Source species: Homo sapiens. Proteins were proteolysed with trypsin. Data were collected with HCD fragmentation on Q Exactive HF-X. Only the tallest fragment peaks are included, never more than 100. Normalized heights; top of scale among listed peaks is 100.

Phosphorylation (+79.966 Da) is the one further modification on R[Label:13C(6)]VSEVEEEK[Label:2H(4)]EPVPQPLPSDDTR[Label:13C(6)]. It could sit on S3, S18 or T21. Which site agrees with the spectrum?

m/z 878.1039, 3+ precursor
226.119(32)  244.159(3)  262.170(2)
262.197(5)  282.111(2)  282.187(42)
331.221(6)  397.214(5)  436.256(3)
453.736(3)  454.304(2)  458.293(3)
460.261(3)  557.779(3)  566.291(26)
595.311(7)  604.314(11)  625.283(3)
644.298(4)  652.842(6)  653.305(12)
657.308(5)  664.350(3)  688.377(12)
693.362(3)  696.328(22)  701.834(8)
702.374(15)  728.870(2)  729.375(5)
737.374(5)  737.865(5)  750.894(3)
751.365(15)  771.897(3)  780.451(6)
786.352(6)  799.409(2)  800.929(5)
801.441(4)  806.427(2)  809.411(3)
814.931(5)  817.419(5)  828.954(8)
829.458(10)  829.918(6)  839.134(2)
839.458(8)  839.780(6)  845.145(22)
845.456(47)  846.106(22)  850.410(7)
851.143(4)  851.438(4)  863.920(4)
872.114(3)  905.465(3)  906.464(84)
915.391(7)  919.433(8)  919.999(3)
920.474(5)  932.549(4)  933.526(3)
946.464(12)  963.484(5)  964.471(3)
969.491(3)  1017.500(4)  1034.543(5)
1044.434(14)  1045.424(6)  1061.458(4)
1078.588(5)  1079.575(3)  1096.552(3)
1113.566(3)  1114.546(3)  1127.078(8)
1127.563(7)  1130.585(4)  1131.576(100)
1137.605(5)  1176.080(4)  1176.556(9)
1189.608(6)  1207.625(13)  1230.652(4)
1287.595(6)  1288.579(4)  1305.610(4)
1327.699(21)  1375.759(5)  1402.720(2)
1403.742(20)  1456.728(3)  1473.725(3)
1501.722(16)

The modification resides on S3; written in full, R[Label:13C(6)]VS[Phospho]EVEEEK[Label:2H(4)]EPVPQPLPSDDTR[Label:13C(6)]. On the basis of y10²⁺ at 566.291, y8 at 906.464 and y10 at 1131.576, the site that fits is S3, not S18. The modification must be on S3, not on T21, to fit y2 at 282.187, y8 at 906.464 and y10 at 1131.576.

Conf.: 99%
Ions assigned: 282.187 -> y2 | 397.214 -> y3 | 696.328 -> y6 | 809.411 -> y7 | 906.464 -> y8 | 453.736 -> y8²⁺ | 1131.576 -> y10 | 566.291 -> y10²⁺ | 1230.652 -> y11 | 1327.699 -> y12 | 664.350 -> y12²⁺ | 1456.728 -> y13 | 728.870 -> y13²⁺ | 262.197 -> b2 | 657.308 -> b5 | 786.352 -> b6 | 915.391 -> b7 | 1044.434 -> b8 | 1176.556 -> b9 | 1305.610 -> b10 | 653.305 -> b10²⁺ | 701.834 -> b11²⁺ | 1501.722 -> b12 | 751.365 -> b12²⁺ | 863.920 -> b14²⁺ | 1113.566 -> y10-H2O | 1114.546 -> y10-NH3 | 557.779 -> y10-NH3²⁺ | 331.221 -> b3-H3PO4 | 460.261 -> b4-H3PO4 | 688.377 -> b6-H3PO4 | 817.419 -> b7-H3PO4 | 946.464 -> b8-H3PO4 | 1078.588 -> b9-H3PO4 | 1207.625 -> b10-H3PO4 | 1287.595 -> b10-H2O | 1288.579 -> b10-NH3 | 604.314 -> b10-H3PO4²⁺ | 644.298 -> b10-H2O²⁺ | 652.842 -> b11-H3PO4²⁺ | 1403.742 -> b12-H3PO4 | 702.374 -> b12-H3PO4²⁺ | 814.931 -> b14-H3PO4²⁺ | 919.999 -> b16-H3PO4²⁺ | 1127.078 -> b20-H3PO4²⁺ | 1473.725 -> a12 | 226.119 -> PQ internal | 244.159 -> EK[Label:2H(4)]-H2O internal | 262.170 -> EK[Label:2H(4)] internal | 436.256 -> PQPL internal | 458.293 -> K[Label:2H(4)]EPV internal | 625.283 -> PLPSDD internal